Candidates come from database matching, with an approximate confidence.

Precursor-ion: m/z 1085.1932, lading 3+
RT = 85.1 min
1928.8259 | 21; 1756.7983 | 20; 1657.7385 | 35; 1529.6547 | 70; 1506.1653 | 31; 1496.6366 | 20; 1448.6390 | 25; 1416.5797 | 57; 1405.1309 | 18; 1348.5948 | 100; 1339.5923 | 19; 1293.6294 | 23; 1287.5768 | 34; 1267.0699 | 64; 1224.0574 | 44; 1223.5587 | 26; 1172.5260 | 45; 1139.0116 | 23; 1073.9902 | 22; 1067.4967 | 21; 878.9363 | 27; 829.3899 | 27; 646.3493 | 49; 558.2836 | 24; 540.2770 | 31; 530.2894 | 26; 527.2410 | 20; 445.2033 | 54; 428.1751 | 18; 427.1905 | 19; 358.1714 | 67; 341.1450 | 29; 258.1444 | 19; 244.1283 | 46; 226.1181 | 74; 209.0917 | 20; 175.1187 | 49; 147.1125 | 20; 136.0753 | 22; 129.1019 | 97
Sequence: DKNSIYSGLEAFGDVKLEDTYFDRDVEK
Conf.: 90%
Could also be: n/a
Mods: none | Calculated monoisotopic mass: 3252.5463 Da | Precursor error: +3.5 ppm | Cleavages seen: 8 of 27 | Source protein: Hydroxymethylglutaryl-CoA synthase, cytoplasmic (HMGCS1, Q01581) | Protein positions: 290-317 | Taxon: Homo sapiens
Peak assignments:
ion	m/z
y1-18	129.1019
b2-18	226.1181
b3	358.1714
b4	445.2033
y5	646.3493
b2	244.1283
y10	1287.5768
b5-18	540.2770
b3-17	341.1450
y14^2	878.9363
a5	530.2894
b5	558.2836
immonium Y	136.0753
y1	147.1125
b4-18	427.1905
y2-18	258.1444
b4-17	428.1751

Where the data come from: The sample was obtained from Homo sapiens. Sample conditions: clinical group: histologically normal; time: fetal; material: liver; extract: basic reversed-phase peptide fractionation; method: basic reversed-phase fractionation, LTQ Orbitrap Elite; fraction: 16. The sample was digested using trypsin. Fragmentation technique: HCD.